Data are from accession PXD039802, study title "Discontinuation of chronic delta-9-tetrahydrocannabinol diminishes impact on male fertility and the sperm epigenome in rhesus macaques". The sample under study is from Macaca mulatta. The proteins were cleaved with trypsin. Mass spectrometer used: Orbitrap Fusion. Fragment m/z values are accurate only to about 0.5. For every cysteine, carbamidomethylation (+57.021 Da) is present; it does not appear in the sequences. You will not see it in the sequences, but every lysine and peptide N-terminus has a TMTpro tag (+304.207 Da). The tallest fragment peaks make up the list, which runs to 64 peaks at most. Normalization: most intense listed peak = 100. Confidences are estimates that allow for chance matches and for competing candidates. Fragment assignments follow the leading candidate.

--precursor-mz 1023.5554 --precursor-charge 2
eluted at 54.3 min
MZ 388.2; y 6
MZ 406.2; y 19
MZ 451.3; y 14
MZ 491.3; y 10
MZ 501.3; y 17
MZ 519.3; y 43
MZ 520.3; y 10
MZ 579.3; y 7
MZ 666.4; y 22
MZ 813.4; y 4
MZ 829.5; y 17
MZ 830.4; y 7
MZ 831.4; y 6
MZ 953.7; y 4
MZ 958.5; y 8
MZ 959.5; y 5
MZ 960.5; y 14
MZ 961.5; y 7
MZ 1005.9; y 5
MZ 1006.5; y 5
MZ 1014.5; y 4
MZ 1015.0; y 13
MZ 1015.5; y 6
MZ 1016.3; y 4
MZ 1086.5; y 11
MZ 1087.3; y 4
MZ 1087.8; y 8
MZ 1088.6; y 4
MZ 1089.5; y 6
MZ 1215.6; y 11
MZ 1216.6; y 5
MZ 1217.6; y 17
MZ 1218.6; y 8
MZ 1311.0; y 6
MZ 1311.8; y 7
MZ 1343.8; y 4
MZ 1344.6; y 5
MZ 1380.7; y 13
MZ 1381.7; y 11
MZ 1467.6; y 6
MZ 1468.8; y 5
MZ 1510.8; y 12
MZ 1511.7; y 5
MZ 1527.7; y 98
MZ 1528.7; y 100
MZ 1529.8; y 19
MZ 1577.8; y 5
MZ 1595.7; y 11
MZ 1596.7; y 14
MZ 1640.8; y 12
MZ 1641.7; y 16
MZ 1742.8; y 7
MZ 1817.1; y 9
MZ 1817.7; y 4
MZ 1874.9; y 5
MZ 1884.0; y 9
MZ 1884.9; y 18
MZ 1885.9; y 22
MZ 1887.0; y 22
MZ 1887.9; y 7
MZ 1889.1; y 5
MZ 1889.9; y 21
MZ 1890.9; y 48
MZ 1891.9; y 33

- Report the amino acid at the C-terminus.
  K (lysine).

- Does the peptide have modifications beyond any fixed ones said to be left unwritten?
  Nope.

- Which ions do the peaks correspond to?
  y1 +K: 451.3
y2 +Q: 579.3
y3 +S: 666.4
y4 +Y: 829.5
y5 +E: 958.5
y6 +Q: 1086.5
y7 +E: 1215.6
y10 +PSQ: 1527.7
y11 +I: 1640.8
b1 +T: 406.2
b2 +I: 519.3
b6: 960.5
b7 +Q: 1088.6
b8 +E: 1217.6
b9 +Y: 1380.7
b10 +S: 1467.6
b11 +Q: 1595.7
y10-NH3: 1510.8
b2-H2O: 501.3
b5-H2O: 813.4
b11-H2O: 1577.8
a2: 491.3
precursor-H2O++: 1014.5
b2 13C: 520.3
y4 13C: 830.4
y5 13C: 959.5
b6 13C: 961.5
y6 13C: 1087.3
y7 13C: 1216.6
b8 13C: 1218.6
b9 13C: 1381.7
b10 13C: 1468.8
y10-NH3 13C: 1511.7
y10 13C: 1528.7
b11 13C: 1596.7

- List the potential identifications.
  TIPSQEQEYSQK (99%)

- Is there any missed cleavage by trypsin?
  No.

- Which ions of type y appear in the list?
  y1, y2, y3, y4, y5, y6, y7, y10 and y11.

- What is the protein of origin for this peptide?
  Semenogelin II (A0A5F8AN13), residues 445 to 456 (not unique: other genes encoding it, 1).

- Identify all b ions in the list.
  b1, b2, b6, b7, b8, b9, b10 and b11.